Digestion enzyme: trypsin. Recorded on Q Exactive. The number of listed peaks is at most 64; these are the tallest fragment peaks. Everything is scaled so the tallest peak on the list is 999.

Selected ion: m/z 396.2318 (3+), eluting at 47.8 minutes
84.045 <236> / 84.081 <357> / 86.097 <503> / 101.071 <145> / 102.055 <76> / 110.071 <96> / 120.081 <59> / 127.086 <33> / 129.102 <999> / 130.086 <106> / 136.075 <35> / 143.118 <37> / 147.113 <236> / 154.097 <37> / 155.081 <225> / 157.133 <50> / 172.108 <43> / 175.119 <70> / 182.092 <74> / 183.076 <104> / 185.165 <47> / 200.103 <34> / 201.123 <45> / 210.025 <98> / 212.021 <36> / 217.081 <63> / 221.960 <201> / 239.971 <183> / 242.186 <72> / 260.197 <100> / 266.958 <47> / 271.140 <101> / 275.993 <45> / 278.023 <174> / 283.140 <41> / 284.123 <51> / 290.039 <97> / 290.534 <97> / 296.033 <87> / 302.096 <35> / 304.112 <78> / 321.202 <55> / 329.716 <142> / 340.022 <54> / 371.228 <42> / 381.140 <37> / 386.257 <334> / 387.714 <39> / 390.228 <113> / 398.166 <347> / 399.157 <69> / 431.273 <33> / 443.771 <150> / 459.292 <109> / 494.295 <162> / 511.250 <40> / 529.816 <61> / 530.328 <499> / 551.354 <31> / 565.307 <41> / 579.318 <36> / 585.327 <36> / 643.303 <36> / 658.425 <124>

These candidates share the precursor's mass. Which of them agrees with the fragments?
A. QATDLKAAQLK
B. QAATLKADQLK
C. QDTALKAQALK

Option A. Matched b and y ions stand at 11 for A, 6 for B and 8 for C.

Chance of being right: 99%
Peak annotations:
| m/z | ion |
|---|---|
| 129.102 | y1-H2O |
| 86.097 | imm L/I |
| 530.328 | y5 |
| 84.081 | imm K-NH3 |
| 398.166 | b4-H2O |
| 386.257 | y7++ |
| 147.113 | y1 |
| 84.045 | imm Q-NH3 |
| 494.295 | y9++ |
| 443.771 | y8++ |
| 101.071 | a1 |
| 329.716 | y6++ |
| 658.425 | y6 |
| 390.228 | p-H2O+++ |
| 459.292 | y4 |
| 130.086 | y1-NH3 |
| 183.076 | b2-NH3 |
| 271.140 | internal AAQ |
| 260.197 | y2 |
| 182.092 | b2-H2O |
| 242.186 | y2-H2O |
| 217.081 | internal TD |
| 529.816 | y10++ |
| 321.202 | y6-NH3++ |
| 284.123 | b3-NH3 |
| 172.108 | a2 |
| 371.228 | y3-NH3 |
| 283.140 | b3-H2O |
| 511.250 | b5-H2O |
| 200.103 | b2 |